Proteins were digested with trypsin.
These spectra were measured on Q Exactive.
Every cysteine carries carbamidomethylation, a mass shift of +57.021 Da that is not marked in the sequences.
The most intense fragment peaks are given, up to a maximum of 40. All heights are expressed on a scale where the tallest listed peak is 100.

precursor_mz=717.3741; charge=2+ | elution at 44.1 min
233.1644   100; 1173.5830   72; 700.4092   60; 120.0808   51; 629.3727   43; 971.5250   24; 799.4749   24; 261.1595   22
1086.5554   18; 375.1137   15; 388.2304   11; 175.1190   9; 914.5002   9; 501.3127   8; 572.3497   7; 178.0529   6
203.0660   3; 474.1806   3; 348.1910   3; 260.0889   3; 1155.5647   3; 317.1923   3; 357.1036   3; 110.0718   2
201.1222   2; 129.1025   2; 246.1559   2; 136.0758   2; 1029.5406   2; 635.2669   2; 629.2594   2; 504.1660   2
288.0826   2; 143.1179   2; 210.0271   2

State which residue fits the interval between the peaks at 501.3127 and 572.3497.
The spacing comes out at 71.0370. That corresponds to alanine (A), residue mass 71.0371.

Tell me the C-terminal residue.
Arginine, R.

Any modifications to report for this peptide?
No modifications to list.

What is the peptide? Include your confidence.
FISDGDVAGAIAAAR - 99%

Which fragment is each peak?
F immonium (120.0808) | y1+ (175.1190) | internal IS (201.1222) | internal SD (203.0660) | a2+ (233.1644) | y2+ (246.1559) | internal SDG (260.0889) | b2+ (261.1595) | internal DGD (288.0826) | y3+ (317.1923) | b3+ (348.1910) | internal SDGD (375.1137) | y4+ (388.2304) | y5+ (501.3127) | y6+ (572.3497) | y7+ (629.3727) | b6+ (635.2669) | y8+ (700.4092) | y9+ (799.4749) | y10+ (914.5002) | y11+ (971.5250) | y12+ (1086.5554) | y13-H2O+ (1155.5647) | y13+ (1173.5830)

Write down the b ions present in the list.
b2, b3 and b6.

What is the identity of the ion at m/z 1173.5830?
Peak m/z 1173.5830 -> y13+: the last 13 residues (SDGDVAGAIAAAR), charge 1+.